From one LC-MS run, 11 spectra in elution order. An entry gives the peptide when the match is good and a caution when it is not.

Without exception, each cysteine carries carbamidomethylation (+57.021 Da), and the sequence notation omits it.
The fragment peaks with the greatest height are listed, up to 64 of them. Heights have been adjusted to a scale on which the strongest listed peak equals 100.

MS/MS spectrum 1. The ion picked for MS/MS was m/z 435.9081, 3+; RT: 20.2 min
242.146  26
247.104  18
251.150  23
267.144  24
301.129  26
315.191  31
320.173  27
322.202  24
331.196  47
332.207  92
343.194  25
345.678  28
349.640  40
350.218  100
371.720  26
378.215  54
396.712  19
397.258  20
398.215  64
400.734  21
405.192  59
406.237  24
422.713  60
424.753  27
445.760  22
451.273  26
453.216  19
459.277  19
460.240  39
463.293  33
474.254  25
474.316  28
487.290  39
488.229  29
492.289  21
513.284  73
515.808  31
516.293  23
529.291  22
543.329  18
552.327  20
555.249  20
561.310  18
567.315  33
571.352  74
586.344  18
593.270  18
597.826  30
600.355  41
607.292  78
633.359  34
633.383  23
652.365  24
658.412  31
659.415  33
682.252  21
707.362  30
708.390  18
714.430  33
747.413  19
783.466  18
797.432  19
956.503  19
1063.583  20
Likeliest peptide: IHVLHVTTKEE
Certainty: good
Monoisotopic mass: 1304.7089 Da
Mass error: -4.9 ppm
Taxon: Caulobacter vibrioides
Peptide ends: one end was not made by the enzyme
Order taken from the database: K9-E11
Peak labels: 251.150 (b2) | 331.196 (internal TTK) | 332.207 (b3-18) | 350.218 (b3) | 398.215 (y10^3+) | 405.192 (y3) | 451.273 (b8^2+) | 460.240 (internal TTKE) | 463.293 (b4) | 488.229 (y4-18) | 600.355 (b5) | 607.292 (y5) | 956.503 (y8)

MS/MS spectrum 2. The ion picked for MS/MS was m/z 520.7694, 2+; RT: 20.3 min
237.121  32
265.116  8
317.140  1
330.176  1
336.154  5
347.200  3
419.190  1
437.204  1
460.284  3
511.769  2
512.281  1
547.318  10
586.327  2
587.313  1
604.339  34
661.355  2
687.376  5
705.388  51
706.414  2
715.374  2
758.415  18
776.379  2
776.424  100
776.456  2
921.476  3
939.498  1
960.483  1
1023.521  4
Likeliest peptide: TYATGSLTAR
Certainty: firm
Monoisotopic mass: 1039.5298 Da
Mass error: -5.4 ppm
Taxon: Caulobacter vibrioides
Peptide ends: one end was not made by the enzyme
Order taken from the database: T8-R10
Peak labels: 237.121 (a2) | 265.116 (b2) | 330.176 (y3-17) | 336.154 (b3) | 347.200 (y3) | 419.190 (b4-18) | 437.204 (b4) | 460.284 (y4) | 511.769 (prec-18^2+) | 547.318 (y5) | 586.327 (y6-18) | 587.313 (y6-17) | 604.339 (y6) | 687.376 (y7-18) | 705.388 (y7) | 758.415 (y8-18) | 776.424 (y8) | 921.476 (y9-18) | 939.498 (y9)

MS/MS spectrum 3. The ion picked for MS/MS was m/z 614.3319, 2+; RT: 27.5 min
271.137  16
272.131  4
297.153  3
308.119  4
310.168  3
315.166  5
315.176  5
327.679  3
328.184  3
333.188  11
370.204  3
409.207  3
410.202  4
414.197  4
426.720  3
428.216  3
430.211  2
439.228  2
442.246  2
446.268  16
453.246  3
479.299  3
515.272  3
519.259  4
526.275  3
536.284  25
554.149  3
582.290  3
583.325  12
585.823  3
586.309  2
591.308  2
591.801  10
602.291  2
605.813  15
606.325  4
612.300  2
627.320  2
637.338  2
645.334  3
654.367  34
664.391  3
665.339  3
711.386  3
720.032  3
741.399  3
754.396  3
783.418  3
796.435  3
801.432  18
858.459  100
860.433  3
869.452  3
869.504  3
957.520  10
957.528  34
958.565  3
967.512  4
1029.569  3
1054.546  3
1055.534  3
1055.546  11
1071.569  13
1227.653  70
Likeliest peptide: GVNVGFAHIASR
Certainty: firm
Monoisotopic mass: 1226.6520 Da
Mass error: -2.2 ppm
Taxon: Caulobacter vibrioides
Peptide ends: one end was not made by the enzyme
Order taken from the database: A10-R12
Peak labels: 271.137 (b3) | 315.176 (y3-18) | 333.188 (y3) | 370.204 (b4) | 410.202 (b5-17) | 446.268 (y4) | 536.284 (y10^2+) | 583.325 (y5) | 585.823 (y11^2+) | 605.813 (prec-17^2+) | 627.320 (b7-18) | 637.338 (y6-17) | 645.334 (b7) | 654.367 (y6) | 783.418 (y7-18) | 801.432 (y7) | 858.459 (y8) | 957.528 (y9) | 1054.546 (y10-17) | 1071.569 (y10) | 1227.653 (prec)

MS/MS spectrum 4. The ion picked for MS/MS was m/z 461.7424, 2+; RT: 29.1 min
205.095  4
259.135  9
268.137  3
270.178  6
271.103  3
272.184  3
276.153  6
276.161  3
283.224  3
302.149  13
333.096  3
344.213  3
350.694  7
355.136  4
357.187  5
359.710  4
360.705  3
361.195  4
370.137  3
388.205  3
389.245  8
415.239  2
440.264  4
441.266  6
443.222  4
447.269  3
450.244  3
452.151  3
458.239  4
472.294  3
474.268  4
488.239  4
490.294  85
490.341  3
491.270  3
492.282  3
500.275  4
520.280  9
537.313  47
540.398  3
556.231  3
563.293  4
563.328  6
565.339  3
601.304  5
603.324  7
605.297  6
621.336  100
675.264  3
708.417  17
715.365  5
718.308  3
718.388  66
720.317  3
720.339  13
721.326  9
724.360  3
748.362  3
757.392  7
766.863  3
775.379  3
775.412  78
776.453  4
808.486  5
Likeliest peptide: FGPMTITR
Certainty: firm
Monoisotopic mass: 921.4742 Da
Mass error: -4.3 ppm
Taxon: Caulobacter vibrioides
Peptide ends: one end was not made by the enzyme
Order taken from the database: none
Peak labels: 205.095 (b2) | 259.135 (y2-17) | 276.161 (y2) | 302.149 (b3) | 350.694 (y6-18^2+) | 388.205 (y7^2+) | 389.245 (y3) | 472.294 (y4-18) | 490.294 (y4) | 603.324 (y5-18) | 621.336 (y5) | 718.388 (y6) | 748.362 (b7) | 757.392 (y7-18) | 775.412 (y7)

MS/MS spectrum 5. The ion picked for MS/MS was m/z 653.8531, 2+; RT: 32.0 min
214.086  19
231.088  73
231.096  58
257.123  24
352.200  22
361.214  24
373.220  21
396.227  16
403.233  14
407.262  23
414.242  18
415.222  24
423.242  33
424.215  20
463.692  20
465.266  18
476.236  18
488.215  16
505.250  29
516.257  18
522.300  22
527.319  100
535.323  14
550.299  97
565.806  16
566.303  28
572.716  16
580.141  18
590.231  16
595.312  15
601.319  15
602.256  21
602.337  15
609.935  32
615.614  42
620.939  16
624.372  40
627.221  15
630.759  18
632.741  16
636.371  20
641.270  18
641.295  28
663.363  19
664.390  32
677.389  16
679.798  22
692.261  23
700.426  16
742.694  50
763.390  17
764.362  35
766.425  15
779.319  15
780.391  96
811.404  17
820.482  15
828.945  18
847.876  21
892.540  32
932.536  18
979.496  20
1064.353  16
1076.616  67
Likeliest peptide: IATQLPPVAGQPD
Certainty: tentative
Peak labels: 231.096 (y2) | 257.123 (internal AGQ) | 396.227 (b4-18) | 414.242 (b4) | 527.319 (b5) | 550.299 (internal PPVAGQ) | 624.372 (b6) | 780.391 (y8) | 820.482 (b8) | 1076.616 (b11)

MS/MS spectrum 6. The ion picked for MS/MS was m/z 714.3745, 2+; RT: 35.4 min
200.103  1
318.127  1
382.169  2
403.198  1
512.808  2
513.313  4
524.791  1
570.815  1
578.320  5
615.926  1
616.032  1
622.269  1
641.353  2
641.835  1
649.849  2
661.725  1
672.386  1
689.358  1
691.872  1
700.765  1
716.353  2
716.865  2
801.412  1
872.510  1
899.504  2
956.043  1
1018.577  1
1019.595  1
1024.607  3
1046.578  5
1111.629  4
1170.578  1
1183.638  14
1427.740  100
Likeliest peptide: TRPIFGVQFHPE
Certainty: fair
Peak labels: 382.169 (y3) | 672.386 (b6) | 899.504 (b8) | 1018.577 (a9) | 1046.578 (b9) | 1170.578 (y10) | 1183.638 (b10) | 1427.740 (prec)

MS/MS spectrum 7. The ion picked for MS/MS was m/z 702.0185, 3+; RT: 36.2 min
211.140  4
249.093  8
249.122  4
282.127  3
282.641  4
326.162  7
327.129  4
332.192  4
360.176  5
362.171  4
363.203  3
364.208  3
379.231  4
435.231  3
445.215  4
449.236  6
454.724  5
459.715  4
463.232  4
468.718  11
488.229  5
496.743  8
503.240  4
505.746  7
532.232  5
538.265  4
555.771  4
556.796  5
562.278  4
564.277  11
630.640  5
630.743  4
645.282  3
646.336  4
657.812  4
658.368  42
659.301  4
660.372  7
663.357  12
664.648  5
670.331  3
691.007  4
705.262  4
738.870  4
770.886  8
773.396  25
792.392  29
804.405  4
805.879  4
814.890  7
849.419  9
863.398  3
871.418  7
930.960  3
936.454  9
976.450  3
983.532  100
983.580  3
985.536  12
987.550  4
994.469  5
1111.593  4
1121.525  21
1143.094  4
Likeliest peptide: HEPVTVQ(+0.98)GSGQPLDPLMAAR
Certainty: firm
Monoisotopic mass: 2103.0419 Da
Mass error: -3.9 ppm
Taxon: Caulobacter vibrioides
Order taken from the database: H1-V4, P12-L13, P15-R20
Peak labels: 282.641 (b5^2+) | 435.231 (y8-17^2+) | 445.215 (b4-18) | 459.715 (b9-18^2+) | 463.232 (b4) | 468.718 (b9^2+) | 488.229 (b10-18^2+) | 564.277 (b5) | 657.812 (b13-17^2+) | 658.368 (y6) | 663.357 (b6) | 770.886 (y15^2+) | 773.396 (y7) | 792.392 (b7) | 849.419 (b8) | 936.454 (b9) | 976.450 (b10-17) | 983.532 (y9) | 1111.593 (y10) | 1121.525 (b11)

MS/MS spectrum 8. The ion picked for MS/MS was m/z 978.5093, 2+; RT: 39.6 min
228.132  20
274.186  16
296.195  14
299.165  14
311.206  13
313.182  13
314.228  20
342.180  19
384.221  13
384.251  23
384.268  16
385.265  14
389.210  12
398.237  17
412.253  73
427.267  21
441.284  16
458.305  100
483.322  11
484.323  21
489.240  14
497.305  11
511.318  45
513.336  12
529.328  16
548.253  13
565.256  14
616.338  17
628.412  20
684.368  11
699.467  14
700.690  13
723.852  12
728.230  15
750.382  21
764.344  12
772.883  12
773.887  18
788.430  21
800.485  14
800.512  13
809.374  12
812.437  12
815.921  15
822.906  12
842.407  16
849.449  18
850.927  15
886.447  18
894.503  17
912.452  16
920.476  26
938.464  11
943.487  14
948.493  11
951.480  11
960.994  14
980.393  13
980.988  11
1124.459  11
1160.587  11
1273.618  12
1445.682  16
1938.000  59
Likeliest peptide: ALAGVVGDNDDQ(+0.98)TAGIAIVR
Certainty: fair
Close rivals: ALAGVVGDN(+0.98)DDQTAGIAIVR (speculative)
Positional isomers that this scan does not fully resolve.
Taxon: Caulobacter vibrioides
Peak labels for the first candidate: 228.132 (internal AGV) | 274.186 (y2) | 313.182 (b4) | 412.253 (b5) | 441.284 (y4-17) | 458.305 (y4) | 511.318 (b6) | 628.412 (y6) | 772.883 (y15^2+) | 800.512 (y8) | 842.407 (y17-17^2+) | 850.927 (y17^2+) | 886.447 (y18^2+) | 912.452 (b10) | 1273.618 (y12) | 1445.682 (y14)

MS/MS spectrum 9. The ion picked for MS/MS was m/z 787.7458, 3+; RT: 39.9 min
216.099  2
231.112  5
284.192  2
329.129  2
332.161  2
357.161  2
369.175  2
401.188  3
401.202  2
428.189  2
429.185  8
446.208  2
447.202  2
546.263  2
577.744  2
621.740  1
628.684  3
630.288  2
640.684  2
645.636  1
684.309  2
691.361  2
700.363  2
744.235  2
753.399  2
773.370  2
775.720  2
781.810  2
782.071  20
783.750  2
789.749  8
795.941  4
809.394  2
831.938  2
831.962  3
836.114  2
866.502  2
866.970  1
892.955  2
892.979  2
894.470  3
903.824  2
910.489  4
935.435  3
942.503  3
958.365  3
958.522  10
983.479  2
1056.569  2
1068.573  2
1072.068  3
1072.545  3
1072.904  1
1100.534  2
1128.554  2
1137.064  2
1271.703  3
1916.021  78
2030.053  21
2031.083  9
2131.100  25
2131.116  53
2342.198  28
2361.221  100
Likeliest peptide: VMTNPSAAYRPDGSGGVINLITK
Certainty: fair
Peak labels: 216.099 (internal TN) | 231.112 (b2) | 332.161 (b3) | 428.189 (b4-18) | 429.185 (b4-17) | 446.208 (b4) | 546.263 (b10^2+) | 630.288 (b6) | 684.309 (b7-17) | 782.071 (prec-17^3+) | 935.435 (b9) | 958.522 (y19^2+) | 1916.021 (y19) | 2030.053 (y20) | 2131.116 (y21) | 2361.221 (prec)

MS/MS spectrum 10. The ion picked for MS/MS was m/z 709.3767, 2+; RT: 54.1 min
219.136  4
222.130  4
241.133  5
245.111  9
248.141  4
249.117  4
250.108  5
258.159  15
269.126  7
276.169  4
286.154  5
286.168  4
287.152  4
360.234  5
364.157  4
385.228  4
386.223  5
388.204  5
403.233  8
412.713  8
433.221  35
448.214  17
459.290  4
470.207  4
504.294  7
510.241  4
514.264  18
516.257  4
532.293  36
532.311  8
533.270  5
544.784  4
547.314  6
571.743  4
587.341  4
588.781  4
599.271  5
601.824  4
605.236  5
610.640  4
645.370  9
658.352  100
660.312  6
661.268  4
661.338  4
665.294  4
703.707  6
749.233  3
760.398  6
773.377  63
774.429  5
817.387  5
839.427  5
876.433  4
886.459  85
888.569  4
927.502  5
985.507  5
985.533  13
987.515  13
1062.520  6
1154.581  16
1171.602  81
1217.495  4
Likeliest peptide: FVWVLDPIDGTR
Certainty: firm
Monoisotopic mass: 1416.7402 Da
Mass error: -0.9 ppm
Taxon: Caulobacter vibrioides
Peptide ends: one end was not made by the enzyme
Order taken from the database: F1-V2, P7-I8, D9-G10, T11-R12
Peak labels: 258.159 (y2-18) | 276.169 (y2) | 286.154 (internal VW) | 433.221 (b3) | 448.214 (y4) | 504.294 (a4) | 514.264 (internal WVLD) | 532.293 (b4) | 645.370 (b5) | 658.352 (y6) | 760.398 (b6) | 773.377 (y7) | 886.459 (y8) | 985.533 (y9) | 1154.581 (y10-17) | 1171.602 (y10)

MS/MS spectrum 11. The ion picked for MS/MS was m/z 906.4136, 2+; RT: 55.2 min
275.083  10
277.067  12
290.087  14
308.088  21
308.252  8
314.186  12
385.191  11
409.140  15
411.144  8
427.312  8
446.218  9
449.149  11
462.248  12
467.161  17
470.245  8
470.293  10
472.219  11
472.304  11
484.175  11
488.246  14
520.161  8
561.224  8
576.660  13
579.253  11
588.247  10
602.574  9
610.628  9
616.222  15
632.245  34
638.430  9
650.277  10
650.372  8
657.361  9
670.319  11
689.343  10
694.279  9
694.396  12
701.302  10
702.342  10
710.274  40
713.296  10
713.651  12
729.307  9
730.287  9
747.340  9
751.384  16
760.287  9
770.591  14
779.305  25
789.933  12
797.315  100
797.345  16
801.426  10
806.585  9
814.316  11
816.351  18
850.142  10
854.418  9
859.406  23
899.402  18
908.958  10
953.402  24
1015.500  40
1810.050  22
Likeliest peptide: ICNNMLLGVSMLGTCE
Certainty: good
Monoisotopic mass: 1810.8086 Da
Mass error: +2.2 ppm
Taxon: Caulobacter vibrioides
Peptide ends: one end was not made by the enzyme
Order taken from the database: I1-L7, G8-V9, L12-G13, C15-E16
Peak labels: 308.088 (y2) | 409.140 (y3) | 520.161 (internal CNNM) | 561.224 (y5-18) | 579.253 (y5) | 616.222 (b5-17) | 710.274 (y6) | 729.307 (b6-17) | 779.305 (y7-18) | 797.315 (y7) | 859.406 (b7) | 899.402 (b8-17) | 953.402 (y9) | 1015.500 (b9)

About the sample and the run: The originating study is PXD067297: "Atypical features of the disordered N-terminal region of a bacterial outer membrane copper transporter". The sample was sourced from Caulobacter vibrioides NA1000. Experimental condition: strain: NA1000; medium: PYE. The peptides result from digestion with trypsin. The peptides were measured on timsTOF Pro.